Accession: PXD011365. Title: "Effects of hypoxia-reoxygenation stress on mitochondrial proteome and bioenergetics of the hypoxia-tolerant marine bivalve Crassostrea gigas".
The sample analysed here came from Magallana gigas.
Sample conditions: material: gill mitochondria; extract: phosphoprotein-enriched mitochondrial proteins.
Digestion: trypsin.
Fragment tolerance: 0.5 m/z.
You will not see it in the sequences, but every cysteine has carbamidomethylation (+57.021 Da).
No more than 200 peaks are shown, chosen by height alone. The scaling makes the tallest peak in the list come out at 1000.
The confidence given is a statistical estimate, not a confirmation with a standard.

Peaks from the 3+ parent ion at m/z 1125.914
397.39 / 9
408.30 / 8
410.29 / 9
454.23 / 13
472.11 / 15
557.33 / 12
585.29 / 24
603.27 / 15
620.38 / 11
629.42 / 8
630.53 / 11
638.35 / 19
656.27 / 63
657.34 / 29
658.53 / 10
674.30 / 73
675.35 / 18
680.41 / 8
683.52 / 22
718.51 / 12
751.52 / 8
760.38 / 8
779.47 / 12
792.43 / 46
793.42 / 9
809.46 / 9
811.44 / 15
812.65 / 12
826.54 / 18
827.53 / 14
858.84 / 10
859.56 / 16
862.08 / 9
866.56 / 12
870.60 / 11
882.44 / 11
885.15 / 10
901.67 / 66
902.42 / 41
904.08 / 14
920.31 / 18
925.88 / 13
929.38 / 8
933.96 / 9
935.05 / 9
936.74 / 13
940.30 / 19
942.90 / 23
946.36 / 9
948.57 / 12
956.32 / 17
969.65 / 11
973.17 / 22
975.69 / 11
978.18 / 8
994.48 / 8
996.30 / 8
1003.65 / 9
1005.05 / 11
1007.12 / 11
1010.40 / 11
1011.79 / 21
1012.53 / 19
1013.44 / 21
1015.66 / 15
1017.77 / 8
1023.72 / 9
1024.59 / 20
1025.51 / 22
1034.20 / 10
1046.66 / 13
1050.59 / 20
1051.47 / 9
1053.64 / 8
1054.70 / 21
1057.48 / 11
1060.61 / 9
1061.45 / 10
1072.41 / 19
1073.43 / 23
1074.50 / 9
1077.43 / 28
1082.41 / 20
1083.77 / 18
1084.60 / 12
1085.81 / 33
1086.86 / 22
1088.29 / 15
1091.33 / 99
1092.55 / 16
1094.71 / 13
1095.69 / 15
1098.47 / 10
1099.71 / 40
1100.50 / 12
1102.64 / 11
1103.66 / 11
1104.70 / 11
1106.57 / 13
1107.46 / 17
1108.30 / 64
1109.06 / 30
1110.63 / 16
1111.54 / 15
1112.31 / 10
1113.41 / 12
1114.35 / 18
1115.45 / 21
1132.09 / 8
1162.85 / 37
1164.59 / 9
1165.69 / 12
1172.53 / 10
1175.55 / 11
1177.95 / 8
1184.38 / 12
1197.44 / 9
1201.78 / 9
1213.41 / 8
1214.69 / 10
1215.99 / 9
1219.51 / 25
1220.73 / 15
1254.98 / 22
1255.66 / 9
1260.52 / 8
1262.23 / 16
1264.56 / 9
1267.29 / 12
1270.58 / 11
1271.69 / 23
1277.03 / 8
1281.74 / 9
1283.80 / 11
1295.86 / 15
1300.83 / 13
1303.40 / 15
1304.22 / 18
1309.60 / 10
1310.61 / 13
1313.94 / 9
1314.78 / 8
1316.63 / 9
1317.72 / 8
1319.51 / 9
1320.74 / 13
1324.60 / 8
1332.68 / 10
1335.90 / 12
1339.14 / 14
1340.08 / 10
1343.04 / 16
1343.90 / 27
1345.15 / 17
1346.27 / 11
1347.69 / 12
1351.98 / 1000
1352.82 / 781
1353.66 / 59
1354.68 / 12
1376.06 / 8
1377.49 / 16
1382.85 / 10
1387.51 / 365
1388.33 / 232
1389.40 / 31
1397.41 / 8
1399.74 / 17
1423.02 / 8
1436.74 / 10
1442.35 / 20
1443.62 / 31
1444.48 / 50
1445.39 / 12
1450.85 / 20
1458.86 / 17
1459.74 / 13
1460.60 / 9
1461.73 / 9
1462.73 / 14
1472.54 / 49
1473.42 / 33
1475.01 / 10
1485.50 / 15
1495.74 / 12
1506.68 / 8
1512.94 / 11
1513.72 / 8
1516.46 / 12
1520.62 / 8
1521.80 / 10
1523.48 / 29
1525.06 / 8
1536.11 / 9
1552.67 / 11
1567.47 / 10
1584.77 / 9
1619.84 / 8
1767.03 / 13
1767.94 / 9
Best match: ESDTGLAPPALWDLAADKQTLQNEQPLQVAR (confidence 0.99)
Modified residues: none
Molecular formula: C147H235N41O50
Matched intensity: 33%
Measured neutral mass: 3374.720 Da
Fragment annotation:
| m/z | ion |
|---|---|
| 1351.98 | y24 2+ |
| 1387.51 | y25 2+ |
| 674.30 | b7 |
| 901.67 | y24 3+ |
| 656.27 | b7-H2O |
| 1472.54 | y27 2+ |
| 1162.85 | y20 2+ |
| 657.34 | b7-H2O isotope |
| 585.29 | b6-H2O |
| 1254.98 | y22 2+ |
| 683.52 | y6 |
| 1054.70 | y9 |
| 1024.59 | a11 |
| 675.35 | b7 isotope |